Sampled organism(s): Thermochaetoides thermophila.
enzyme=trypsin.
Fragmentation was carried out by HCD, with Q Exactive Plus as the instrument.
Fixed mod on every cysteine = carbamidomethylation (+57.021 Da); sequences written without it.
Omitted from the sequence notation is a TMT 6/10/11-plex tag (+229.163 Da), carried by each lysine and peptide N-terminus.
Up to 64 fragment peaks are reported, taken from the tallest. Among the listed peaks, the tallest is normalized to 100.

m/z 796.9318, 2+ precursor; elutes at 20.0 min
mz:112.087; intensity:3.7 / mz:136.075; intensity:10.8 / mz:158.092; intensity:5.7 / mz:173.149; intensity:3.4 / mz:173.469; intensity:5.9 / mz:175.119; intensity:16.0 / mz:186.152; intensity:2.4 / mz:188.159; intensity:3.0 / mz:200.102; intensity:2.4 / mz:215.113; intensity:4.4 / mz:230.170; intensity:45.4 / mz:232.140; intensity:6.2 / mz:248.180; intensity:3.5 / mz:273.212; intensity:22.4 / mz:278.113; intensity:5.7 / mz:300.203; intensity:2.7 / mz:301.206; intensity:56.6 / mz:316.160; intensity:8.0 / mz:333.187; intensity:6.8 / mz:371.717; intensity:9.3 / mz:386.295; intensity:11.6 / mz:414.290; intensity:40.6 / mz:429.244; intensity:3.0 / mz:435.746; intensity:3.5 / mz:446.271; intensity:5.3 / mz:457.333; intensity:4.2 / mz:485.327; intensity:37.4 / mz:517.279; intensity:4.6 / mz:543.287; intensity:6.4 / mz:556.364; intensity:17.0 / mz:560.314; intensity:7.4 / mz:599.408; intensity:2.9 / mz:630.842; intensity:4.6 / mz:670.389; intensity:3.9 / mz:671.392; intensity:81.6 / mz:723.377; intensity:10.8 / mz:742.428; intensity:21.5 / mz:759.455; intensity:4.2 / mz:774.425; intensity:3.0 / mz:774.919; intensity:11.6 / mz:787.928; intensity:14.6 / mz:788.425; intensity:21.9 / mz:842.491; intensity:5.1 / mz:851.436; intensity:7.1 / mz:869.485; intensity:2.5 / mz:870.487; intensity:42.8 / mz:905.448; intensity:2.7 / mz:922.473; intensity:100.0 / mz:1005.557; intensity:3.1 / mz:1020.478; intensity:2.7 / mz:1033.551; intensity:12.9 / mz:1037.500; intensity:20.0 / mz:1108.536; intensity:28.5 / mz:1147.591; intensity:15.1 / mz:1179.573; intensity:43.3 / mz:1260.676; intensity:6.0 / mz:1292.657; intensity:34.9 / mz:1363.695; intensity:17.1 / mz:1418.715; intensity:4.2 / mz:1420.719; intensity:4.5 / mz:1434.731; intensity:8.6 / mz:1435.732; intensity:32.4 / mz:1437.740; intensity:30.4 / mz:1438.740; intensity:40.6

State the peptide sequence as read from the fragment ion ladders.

Converting the precursor at m/z 796.9318 (2+) to neutral mass gives 1591.849 Da.

Here is the y series, read from the C-terminus and starting from water plus a proton (19.018):
y1 175.119: +156.101 = R
y2 232.140: +57.021 = G
y3 333.187: +101.047 = T
y4 446.271: +113.084 = L/I
y5 560.314: +114.043 = N
y6 723.377: +163.063 = Y
y7 851.436: +128.059 = Q
y8 922.473: +71.037 = A
y9 1037.500: +115.027 = D
y10 1108.536: +71.036 = A
y11 1179.573: +71.037 = A
y12 1292.657: +113.084 = L/I
What remains between the final y ion and the whole peptide (MH+)? 300.20 = A with the terminal +229.16

b ions read from the N-terminal end; the starting point is a proton (1.007):
b1 301.206: +300.199 = A with the terminal +229.16
b2 414.290: +113.084 = L/I
b3 485.327: +71.037 = A
b4 556.364: +71.037 = A
b5 671.392: +115.028 = D
b6 742.428: +71.036 = A
b7 870.487: +128.059 = Q
b8 1033.551: +163.064 = Y
b9 1147.591: +114.040 = N
b10 1260.676: +113.085 = L/I
What remains between the final b ion and the whole peptide (MH+, less water)? 314.17 = a gap, left open

Peptide match ALAADAQYNLTGR; calc. mass 1591.852 Da. The mass differences alone cannot distinguish L from I.

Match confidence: 99%
Labelled peaks: 112.09: immonium R-NH3 | 136.08: immonium Y | 158.09: y1-NH3 | 175.12: y1 | 200.10: int AQ | 215.11: y2-NH3 | 230.17: cleaved tag | 232.14: y2 | 273.21: a1 | 278.11: int YN | 301.21: b1 | 316.16: y3-NH3 | 333.19: y3 | 386.30: a2 | 414.29: b2 | 429.24: y4-NH3 | 446.27: y4 | 457.33: a3 | 485.33: b3 | 543.29: y5-NH3 | 556.36: b4 | 560.31: y5 | 671.39: b5 | 723.38: y6 | 742.43: b6 | 787.93: prec-H2O 2+ | 788.43: prec-NH3 2+ | 842.49: a7 | 851.44: y7 | 870.49: b7 | 905.45: y8-NH3 | 922.47: y8 | 1005.56: a8 | 1020.48: y9-NH3 | 1033.55: b8 | 1037.50: y9 | 1108.54: y10 | 1147.59: b9 | 1179.57: y11 | 1260.68: b10 | 1292.66: y12